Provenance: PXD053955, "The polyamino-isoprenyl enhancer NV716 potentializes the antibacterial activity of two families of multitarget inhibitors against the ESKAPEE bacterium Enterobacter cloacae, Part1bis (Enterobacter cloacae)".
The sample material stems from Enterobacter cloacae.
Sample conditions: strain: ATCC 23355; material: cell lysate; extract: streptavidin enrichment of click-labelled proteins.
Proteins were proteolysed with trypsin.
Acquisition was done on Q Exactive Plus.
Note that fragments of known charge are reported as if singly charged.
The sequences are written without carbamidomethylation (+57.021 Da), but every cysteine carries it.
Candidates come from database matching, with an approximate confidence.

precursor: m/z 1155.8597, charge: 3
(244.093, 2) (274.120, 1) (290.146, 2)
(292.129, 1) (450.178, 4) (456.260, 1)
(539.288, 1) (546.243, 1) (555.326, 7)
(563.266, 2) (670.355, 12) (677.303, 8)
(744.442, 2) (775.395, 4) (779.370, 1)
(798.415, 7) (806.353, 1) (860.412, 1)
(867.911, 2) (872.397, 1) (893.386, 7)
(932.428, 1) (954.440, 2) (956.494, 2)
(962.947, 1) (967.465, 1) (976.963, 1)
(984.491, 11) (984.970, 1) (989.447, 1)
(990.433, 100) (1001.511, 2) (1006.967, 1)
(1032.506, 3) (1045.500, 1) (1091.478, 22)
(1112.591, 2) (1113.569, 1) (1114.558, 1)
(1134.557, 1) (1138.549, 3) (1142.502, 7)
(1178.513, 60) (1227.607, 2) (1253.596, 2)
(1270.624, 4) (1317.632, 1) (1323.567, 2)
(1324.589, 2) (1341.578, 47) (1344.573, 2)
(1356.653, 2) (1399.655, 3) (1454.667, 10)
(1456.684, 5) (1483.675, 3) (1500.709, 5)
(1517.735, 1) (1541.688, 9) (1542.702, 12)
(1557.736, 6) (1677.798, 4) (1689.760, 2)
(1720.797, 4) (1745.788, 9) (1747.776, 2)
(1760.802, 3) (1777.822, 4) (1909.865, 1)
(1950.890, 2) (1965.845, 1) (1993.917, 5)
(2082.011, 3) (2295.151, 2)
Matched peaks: 290.146 y2; 450.178 y3; 563.266 y4; 677.303 y5; 806.353 y6; 893.386 y7; 990.433 y8; 1091.478 y9; 546.243 y9++; 1178.513 y10; 1341.578 y11; 1454.667 y12; 1541.688 y13; 1745.788 y15; 1965.845 y17; 456.260 b4; 555.326 b5; 670.355 b6; 798.415 b7; 984.491 b8; 1270.624 b10; 1399.655 b11; 1500.709 b12; 1557.736 b13; 779.370 b13++; 1720.797 b14; 1777.822 b15; 962.947 b16++; 1323.567 y11-H2O; 967.465 b8-NH3; 1253.596 b10-NH3; 1483.675 b12-NH3; 1760.802 b15-NH3; 954.440 b16-NH3++; 1993.917 b17-H2O; 956.494 a8; 244.093 internal DQ; 274.120 internal LC; 292.129 internal GFS; 1542.702 y13 isotope
Proposed peptide: LRDAVDQWK(carb)DETGYGFSLYSTPSENLCDR
Posterior probability: 90%
PTMs: carbamylation on K9
Precursor mass error: -0.2 ppm
Matched intensity: 85%
Backbone bonds with an ion: 23 of 28
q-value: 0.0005
Source protein: Anaerobic ribonucleoside-triphosphate reductase (nrdD, A0A7H8UA15)
Position in protein: 524-552